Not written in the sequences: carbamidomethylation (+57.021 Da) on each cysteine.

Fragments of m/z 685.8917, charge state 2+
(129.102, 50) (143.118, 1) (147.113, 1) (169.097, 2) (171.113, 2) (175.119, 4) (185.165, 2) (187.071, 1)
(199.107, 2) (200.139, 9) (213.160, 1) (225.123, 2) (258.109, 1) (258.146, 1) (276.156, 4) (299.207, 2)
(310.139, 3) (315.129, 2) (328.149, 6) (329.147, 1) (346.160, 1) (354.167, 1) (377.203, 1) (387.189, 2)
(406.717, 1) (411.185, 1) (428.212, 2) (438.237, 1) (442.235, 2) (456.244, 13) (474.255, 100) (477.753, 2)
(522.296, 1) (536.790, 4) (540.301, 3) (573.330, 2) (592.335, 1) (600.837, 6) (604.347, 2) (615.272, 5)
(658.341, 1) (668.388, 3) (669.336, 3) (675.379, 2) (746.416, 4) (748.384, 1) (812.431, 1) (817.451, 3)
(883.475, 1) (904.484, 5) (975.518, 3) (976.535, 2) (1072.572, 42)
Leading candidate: VAKPASAAATVTQR
Conf.: confident, 99%
Calculated mass: 1369.7678 Da
Precursor mass error: +0.8 ppm
Explained intensity: 25%
Bonds covered: 9 of 13
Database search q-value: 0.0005
Cleavage: one end was not made by the enzyme
Labelled peaks: 1072.57 is y11, 600.84 is y12++, 904.48 is y9, 175.12 is y1, 536.79 is y11++, 746.42 is y7, 975.52 is y10, 817.45 is y8, 675.38 is y6, 299.21 is b3, 171.11 is b2, 604.35 is y5, 143.12 is a2

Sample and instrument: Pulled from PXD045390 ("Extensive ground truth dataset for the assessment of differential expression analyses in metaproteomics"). Proteins were proteolysed with trypsin. Mass spectrometer Orbitrap Exploris 480, fragmentation HCD.